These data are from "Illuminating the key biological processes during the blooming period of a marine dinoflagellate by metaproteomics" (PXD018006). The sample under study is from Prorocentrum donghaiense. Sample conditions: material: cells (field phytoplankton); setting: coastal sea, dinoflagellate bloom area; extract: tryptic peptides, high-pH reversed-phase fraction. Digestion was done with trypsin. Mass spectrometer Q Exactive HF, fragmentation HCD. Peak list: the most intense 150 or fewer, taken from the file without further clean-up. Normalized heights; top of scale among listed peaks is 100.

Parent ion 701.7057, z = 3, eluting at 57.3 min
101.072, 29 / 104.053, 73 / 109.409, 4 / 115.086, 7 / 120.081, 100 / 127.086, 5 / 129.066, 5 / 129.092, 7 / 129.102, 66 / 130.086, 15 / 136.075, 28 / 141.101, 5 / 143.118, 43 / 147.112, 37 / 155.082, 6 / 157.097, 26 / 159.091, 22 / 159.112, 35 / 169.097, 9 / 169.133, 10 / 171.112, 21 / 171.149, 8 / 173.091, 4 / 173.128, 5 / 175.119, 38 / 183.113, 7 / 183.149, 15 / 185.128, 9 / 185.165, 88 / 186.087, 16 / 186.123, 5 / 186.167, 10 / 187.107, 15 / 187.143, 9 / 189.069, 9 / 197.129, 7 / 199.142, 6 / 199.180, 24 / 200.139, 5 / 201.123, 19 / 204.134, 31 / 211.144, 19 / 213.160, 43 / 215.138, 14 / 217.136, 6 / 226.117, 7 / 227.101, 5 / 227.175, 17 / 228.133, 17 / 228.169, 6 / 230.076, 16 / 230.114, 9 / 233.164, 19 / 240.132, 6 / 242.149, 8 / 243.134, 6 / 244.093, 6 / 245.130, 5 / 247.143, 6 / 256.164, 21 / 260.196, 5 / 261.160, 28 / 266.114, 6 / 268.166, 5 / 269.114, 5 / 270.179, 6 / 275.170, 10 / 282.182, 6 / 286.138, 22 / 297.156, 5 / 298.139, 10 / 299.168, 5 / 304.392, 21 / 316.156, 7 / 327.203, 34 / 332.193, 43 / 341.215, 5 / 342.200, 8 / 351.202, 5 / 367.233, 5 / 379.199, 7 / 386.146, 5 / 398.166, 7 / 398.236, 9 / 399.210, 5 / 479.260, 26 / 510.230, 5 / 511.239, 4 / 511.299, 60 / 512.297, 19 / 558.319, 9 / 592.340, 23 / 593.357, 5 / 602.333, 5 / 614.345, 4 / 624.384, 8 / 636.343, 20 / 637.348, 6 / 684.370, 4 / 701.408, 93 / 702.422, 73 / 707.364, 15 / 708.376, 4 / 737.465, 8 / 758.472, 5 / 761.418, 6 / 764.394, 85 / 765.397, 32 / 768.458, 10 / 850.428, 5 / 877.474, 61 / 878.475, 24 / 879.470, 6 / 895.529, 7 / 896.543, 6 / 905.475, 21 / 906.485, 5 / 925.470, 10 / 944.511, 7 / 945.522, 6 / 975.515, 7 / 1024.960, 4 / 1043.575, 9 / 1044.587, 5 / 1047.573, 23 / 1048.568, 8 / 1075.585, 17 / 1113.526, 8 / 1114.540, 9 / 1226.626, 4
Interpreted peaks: y1 = 147.112, y2 = 204.134, y3 = 275.170, y4 = 332.193, y5 = 479.260, y5(2+) = 240.132, y6 = 592.340, y7 = 707.364, y8 = 764.394, y9 = 877.474, y11 = 1047.573, b2 = 213.160, b3 = 342.200, b9 = 925.470, b11 = 1113.526, b12 = 1226.626, y1-18 = 129.102, y1-17 = 130.086, y2-18 = 186.123, y2-17 = 187.107, a2 = 185.165, internal GAG = 186.087, internal GPL = 268.166, internal IGD = 286.138, internal GIIG = 341.215, immonium Q = 101.072, immonium M = 104.053, immonium F = 120.081, a2 13C = 186.167, y8 13C = 765.397, y9 13C = 878.475, y11 13C = 1048.568
Interpretation: VIEGPLMQGMGIIGDLFGAGK
Confidence: 99%
PTMs: none; Chemical formula: C94H155N23O27S2; Calculated mass: 2102.0904 Da; Mass error: +2.3 ppm; Share of listed intensity explained: 43%; Backbone bonds with an ion: 14 of 20; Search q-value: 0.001; Measured neutral mass: 2102.095 Da